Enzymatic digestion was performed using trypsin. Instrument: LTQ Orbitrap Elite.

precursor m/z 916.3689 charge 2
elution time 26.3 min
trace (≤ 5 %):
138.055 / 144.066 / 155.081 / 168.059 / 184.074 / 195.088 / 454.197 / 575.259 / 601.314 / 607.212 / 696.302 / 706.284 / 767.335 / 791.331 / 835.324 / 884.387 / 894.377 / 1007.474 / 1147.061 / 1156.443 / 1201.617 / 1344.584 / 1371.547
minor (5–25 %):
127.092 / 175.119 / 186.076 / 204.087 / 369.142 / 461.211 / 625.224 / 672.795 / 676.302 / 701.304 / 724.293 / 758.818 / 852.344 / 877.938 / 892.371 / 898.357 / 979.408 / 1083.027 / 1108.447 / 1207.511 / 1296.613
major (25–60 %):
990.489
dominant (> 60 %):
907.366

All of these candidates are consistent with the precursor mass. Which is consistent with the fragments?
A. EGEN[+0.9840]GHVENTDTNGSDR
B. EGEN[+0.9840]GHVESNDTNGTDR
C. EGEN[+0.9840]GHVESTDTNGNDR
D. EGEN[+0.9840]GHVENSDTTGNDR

Option C. Ion matches (b and y): 10 for A, 11 for B, 17 for C and 12 for D.

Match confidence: high
Fragment assignments:
  175.119 y1
  461.211 y4
  575.259 y5
  676.302 y6
  791.331 y7
  892.371 y8
  979.408 y9
  1108.447 y10
  1207.511 y11
  1344.584 y12
  672.795 y12++
  701.304 y13++
  758.818 y14++
  625.224 b6
  724.293 b7
  1156.443 b11
  1371.547 b13
  607.212 b6-H2O
  706.284 b7-H2O
  835.324 b8-H2O
  907.366 precursor-H2O++
  195.088 internal-GH